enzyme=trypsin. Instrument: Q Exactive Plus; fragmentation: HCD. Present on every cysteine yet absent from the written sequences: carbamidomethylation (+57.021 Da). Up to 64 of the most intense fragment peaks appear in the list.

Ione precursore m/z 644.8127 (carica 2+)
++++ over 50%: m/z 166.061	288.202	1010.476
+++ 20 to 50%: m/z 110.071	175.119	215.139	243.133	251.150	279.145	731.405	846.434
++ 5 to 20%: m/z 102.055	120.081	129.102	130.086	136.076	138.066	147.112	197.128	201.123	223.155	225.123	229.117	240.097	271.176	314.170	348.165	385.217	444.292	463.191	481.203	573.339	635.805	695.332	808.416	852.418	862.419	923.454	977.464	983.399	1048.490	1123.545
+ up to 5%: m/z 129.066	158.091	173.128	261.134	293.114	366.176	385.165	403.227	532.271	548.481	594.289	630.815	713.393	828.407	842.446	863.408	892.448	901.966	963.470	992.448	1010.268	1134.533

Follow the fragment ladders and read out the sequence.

Neutral precursor mass: 1287.611 Da, from m/z 644.8127 at charge 2+.

y ladder, read from the C-terminal end, beginning with water plus a proton (19.018):
y1 175.119: +156.101 = R
y2 288.202: +113.083 = L/I
y3 403.227: +115.025 = D
y4 532.271: +129.044 = E
y5 695.332: +163.061 = Y
y6 808.416: +113.084 = L/I
y7 923.454: +115.038 = D
y8 1010.476: +87.022 = S
y9 1123.545: +113.069 = L/I
Gap from the last y ion to MH+: 165.07 = H with the terminal +27.99

The b-ion series, read from the N-terminus, with a start of 1.007 (one proton):
b1 166.061: +165.054 = H with the terminal +27.99
b2 279.145: +113.084 = L/I
b3 366.176: +87.031 = S
b4 481.203: +115.027 = D
b5 594.289: +113.086 = L/I

The matched sequence, (+27.99)-HISDLYEDLR, has a theoretical mass of 1287.610 Da. The mass differences alone cannot distinguish L from I.

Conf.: 0.90
Matched peaks: y1 at 175.12 | y2 at 288.20 | y3 at 403.23 | y4 at 532.27 | y5 at 695.33 | y5(2+) at 348.17 | y6 at 808.42 | y7 at 923.45 | y8 at 1010.48 | y9 at 1123.55 | b1 at 166.06 | b2 at 279.15 | b3 at 366.18 | b4 at 481.20 | b5 at 594.29 | y1-NH3 at 158.09 | y2-NH3 at 271.18 | y3-H2O at 385.22 | b2-H2O at 261.13 | b4-H2O at 463.19 | b8-H2O at 983.40 | a1 at 138.07 | a2 at 251.15 | precursor-H2O(2+) at 635.81 | int IS-CO at 173.13 | int IS at 201.12 | int DL at 229.12 | int YE at 293.11 | immonium E at 102.06 | immonium H at 110.07 | immonium Y at 136.08